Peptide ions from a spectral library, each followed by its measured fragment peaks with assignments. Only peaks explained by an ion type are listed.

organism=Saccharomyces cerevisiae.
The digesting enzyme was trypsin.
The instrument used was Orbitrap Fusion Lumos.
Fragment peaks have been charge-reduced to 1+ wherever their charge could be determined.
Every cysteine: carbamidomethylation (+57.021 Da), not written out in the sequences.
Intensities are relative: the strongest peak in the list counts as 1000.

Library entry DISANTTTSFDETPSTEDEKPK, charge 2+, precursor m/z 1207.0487
185.0918 / 51 int PS
201.1235 / 247 a2
216.0983 / 59 int NT
229.1182 / 135 b2
244.1659 / 273 y2
273.1196 / 103 int SAN
298.1398 / 183 b3-H2O
316.1513 / 93 b3
369.1777 / 143 b4-H2O
372.2617 / 118 y3
387.1881 / 55 b4
415.1824 / 58 int ETPS
501.3043 / 189 y4
530.2102 / 163 int PSTED
584.2668 / 58 b6-H2O
585.2522 / 50 b6-NH3
602.2775 / 136 b6
616.3298 / 158 y5
659.2531 / 76 int PSTEDE
685.3145 / 56 b7-H2O
787.3482 / 480 b8-NH3
1012.4941 / 93 y9-H2O
1030.5076 / 1000 y9
1093.0042 / 55 y20^2
1131.5555 / 348 y10
1242.5881 / 57 y11-H2O
1260.5986 / 334 y11
1375.6251 / 426 y12
1522.6943 / 335 y13
1591.7144 / 96 y14-H2O
1609.7271 / 456 y14
1692.7695 / 61 y15-H2O
1710.7731 / 303 y15
1811.8185 / 257 y16
1912.8715 / 121 y17
Reliability: high